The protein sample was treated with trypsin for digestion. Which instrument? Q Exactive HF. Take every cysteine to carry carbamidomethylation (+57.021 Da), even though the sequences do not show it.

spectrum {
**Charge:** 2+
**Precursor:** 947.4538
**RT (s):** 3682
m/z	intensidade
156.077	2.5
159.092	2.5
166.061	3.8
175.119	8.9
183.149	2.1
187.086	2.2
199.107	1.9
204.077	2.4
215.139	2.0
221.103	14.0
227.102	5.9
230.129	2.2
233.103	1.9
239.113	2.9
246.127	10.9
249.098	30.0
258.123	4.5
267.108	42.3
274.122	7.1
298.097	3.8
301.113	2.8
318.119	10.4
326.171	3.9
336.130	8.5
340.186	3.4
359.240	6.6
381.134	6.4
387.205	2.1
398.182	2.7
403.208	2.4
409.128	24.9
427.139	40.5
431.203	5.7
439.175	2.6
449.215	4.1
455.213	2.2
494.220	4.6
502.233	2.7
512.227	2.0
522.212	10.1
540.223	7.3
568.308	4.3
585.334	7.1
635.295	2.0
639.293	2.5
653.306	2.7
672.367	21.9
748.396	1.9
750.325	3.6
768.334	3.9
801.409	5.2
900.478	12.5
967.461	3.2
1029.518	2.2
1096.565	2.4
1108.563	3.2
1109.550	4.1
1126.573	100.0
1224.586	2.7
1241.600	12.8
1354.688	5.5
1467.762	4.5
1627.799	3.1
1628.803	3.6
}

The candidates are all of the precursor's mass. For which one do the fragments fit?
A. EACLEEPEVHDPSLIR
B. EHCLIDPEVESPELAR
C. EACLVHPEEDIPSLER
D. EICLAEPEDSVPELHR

B fits best. In terms of matched b and y ions, the counts are 1 for A, 17 for B, 1 for C and 1 for D.

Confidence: very high
Assigned peaks:
mz,ion
1126.573,y10
267.108,b2
427.139,b3
249.098,b2-H2O
409.128,b3-H2O
672.367,y6
1241.600,y11
900.478,y8
246.127,internal CL-CO
522.212,b4-H2O
175.119,y1
540.223,b4
274.122,internal CL
585.334,y5
359.240,y3
227.102,internal PE
1354.688,y12
801.409,y7
1467.762,y13
568.308,y5-NH3
1109.550,y10-NH3
326.171,internal IDP
768.334,b6
298.097,internal HC
750.325,b6-H2O
1628.803,y14 M+1
340.186,internal PEL
1108.563,y10-H2O
1627.799,y14
239.113,a2
502.233,internal CLID
653.306,b5
455.213,internal IDPE
1029.518,y9
387.205,internal CLI
512.227,a4
635.295,b5-H2O
199.107,internal PE-CO